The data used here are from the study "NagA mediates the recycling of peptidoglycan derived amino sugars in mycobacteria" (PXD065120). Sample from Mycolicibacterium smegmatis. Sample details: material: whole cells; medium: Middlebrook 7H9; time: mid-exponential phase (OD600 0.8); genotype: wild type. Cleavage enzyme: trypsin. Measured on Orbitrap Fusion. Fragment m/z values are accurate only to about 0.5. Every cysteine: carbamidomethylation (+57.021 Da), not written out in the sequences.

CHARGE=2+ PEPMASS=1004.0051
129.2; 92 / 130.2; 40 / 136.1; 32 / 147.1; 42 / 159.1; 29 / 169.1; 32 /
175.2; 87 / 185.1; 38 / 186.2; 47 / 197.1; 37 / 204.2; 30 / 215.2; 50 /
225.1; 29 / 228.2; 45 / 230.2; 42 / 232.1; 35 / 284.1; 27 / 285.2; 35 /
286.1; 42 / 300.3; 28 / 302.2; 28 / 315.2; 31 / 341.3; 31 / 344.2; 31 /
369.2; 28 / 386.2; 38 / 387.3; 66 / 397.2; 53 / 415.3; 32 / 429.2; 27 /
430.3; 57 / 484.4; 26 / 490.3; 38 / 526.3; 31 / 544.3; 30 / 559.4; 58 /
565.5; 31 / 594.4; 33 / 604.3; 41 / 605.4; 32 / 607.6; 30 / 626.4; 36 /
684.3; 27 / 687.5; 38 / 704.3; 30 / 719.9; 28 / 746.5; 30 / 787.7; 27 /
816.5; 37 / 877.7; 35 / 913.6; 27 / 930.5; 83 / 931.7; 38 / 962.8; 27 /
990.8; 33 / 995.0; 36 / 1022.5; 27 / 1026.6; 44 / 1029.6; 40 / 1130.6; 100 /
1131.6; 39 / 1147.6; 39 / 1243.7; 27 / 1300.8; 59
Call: ELGDEYGITVNEKGDLVR (confidence 0.99)
PTMs: none; Theoretical neutral mass: 2005.9956 Da; Mass error: -0.0 ppm; Explained intensity: 39%; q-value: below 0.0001; Source protein: Cupin 2 protein (MSMEG_4145, A0QZT7); Protein positions: 166-183; Protein's organism: Mycolicibacterium smegmatis; Order taken from the database: E1-G3, G14-D15, L16-V17
Peak labels:
129.2; 92 "n/a" / 130.2; 40 "n/a" / 136.1; 32 "Y immonium" / 147.1; 42 "n/a" / 159.1; 29 "n/a" / 169.1; 32 "n/a" /
175.2; 87 "y1" / 185.1; 38 "n/a" / 186.2; 47 "n/a" / 197.1; 37 "n/a" / 204.2; 30 "n/a" / 215.2; 50 "a2" /
225.1; 29 "b2-H2O" / 228.2; 45 "n/a" / 230.2; 42 "n/a" / 232.1; 35 "n/a" / 284.1; 27 "n/a" / 285.2; 35 "n/a" /
286.1; 42 "n/a" / 300.3; 28 "b3" / 302.2; 28 "n/a" / 315.2; 31 "n/a" / 341.3; 31 "n/a" / 344.2; 31 "n/a" /
369.2; 28 "n/a" / 386.2; 38 "n/a" / 387.3; 66 "y3" / 397.2; 53 "b4-H2O" / 415.3; 32 "b4" / 429.2; 27 "n/a" /
430.3; 57 "n/a" / 484.4; 26 "n/a" / 490.3; 38 "n/a" / 526.3; 31 "n/a" / 544.3; 30 "b5" / 559.4; 58 "y5" /
565.5; 31 "n/a" / 594.4; 33 "n/a" / 604.3; 41 "n/a" / 605.4; 32 "n/a" / 607.6; 30 "n/a" / 626.4; 36 "n/a" /
684.3; 27 "n/a" / 687.5; 38 "y6" / 704.3; 30 "n/a" / 719.9; 28 "n/a" / 746.5; 30 "b7-H2O" / 787.7; 27 "n/a" /
816.5; 37 "y7" / 877.7; 35 "n/a" / 913.6; 27 "y8-NH3" / 930.5; 83 "y8" / 931.7; 38 "n/a" / 962.8; 27 "n/a" /
990.8; 33 "n/a" / 995.0; 36 "prec-H2O++" / 1022.5; 27 "n/a" / 1026.6; 44 "n/a" / 1029.6; 40 "y9" / 1130.6; 100 "y10" /
1131.6; 39 "y10 isotope" / 1147.6; 39 "n/a" / 1243.7; 27 "y11" / 1300.8; 59 "y12"